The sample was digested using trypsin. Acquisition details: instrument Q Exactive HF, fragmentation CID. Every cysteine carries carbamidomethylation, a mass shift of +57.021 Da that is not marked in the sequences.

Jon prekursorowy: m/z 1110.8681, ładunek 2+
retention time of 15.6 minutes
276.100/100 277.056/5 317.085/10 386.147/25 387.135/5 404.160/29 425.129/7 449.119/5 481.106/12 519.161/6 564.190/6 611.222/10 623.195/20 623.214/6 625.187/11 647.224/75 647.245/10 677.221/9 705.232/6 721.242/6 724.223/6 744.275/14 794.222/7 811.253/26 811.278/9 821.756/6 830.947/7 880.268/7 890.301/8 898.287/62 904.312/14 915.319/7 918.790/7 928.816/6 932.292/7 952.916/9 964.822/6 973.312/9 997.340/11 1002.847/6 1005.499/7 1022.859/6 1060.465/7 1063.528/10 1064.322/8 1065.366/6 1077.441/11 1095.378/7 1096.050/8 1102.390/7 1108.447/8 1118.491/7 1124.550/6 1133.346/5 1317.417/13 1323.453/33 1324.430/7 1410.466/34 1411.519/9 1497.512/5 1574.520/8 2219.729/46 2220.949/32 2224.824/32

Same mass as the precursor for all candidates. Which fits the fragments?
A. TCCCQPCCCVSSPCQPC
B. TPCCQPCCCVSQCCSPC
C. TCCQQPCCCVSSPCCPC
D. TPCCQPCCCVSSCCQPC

Candidate D. Matches among the b and y ions: 3 for A, 13 for B, 1 for C and 17 for D.

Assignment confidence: 0.99
Fragment assignments: 276.100 y2, 386.147 y3-18, 387.135 y3-17, 404.160 y3, 519.161 b4, 564.190 y4, 647.224 b5, 677.221 internal PCCCV, 724.223 y5, 744.275 b6, 794.222 y6-17, 811.253 y6, 880.268 y7-18, 898.287 y7, 904.312 b7, 997.340 y8, 1064.322 b8, 1317.417 y10, 1323.453 b10, 1410.466 b11, 1497.512 b12, 1574.520 y12